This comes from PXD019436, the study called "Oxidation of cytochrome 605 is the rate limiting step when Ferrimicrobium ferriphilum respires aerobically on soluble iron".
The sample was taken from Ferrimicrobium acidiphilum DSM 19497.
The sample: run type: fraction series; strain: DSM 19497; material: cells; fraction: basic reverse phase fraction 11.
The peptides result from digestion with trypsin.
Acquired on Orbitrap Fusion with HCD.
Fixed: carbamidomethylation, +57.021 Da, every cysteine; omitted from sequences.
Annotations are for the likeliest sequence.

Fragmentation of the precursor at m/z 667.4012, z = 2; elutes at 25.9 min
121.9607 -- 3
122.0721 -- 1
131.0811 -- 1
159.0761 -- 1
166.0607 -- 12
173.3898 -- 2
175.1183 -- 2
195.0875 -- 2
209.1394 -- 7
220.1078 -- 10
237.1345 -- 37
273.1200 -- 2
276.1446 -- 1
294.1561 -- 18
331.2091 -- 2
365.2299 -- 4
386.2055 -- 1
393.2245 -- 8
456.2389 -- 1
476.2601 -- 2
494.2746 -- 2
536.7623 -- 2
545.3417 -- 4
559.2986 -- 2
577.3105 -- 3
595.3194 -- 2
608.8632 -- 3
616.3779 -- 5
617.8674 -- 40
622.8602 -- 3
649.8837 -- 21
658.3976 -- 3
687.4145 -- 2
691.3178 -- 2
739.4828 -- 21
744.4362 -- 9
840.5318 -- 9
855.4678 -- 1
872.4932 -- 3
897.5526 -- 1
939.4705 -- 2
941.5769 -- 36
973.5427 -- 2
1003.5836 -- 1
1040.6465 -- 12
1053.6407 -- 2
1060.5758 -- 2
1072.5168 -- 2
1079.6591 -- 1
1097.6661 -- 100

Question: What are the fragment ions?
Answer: y1 +R = 175.1183, y3 +GV = 331.2091, y7 = 739.4828, y8 +T = 840.5318, y9 +T = 941.5769, y10 +V = 1040.6465, y11 +G = 1097.6661, y12++ +H = 617.8674, b2 +VH = 237.1345, b3 +G = 294.1561, b4 +V = 393.2245, b5 +T = 494.2746, b6 +T = 595.3194, y11-H2O = 1079.6591, y12-H2O++ = 608.8632, b3-H2O = 276.1446, b5-H2O = 476.2601, b6-H2O = 577.3105, a2 = 209.1394, a4 = 365.2299, p-H2O++ = 658.3976, int. HG = 195.0875

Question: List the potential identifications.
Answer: VHGVTTPVIVGVR
Reliability: 99%
Apparently also in the isolation window: SANLVAHM(+15.99)VSTQGAAGSIIR, charge 3, m/z 667.02; its peaks: b2 = 159.0761, b3 = 273.1200, b4 = 386.2055, y5 = 545.3417, y6 = 616.3779, y7 = 687.4145, y8 = 744.4362, y9 = 872.4932, b9 = 939.4705, y10 = 973.5427, y11 = 1060.5758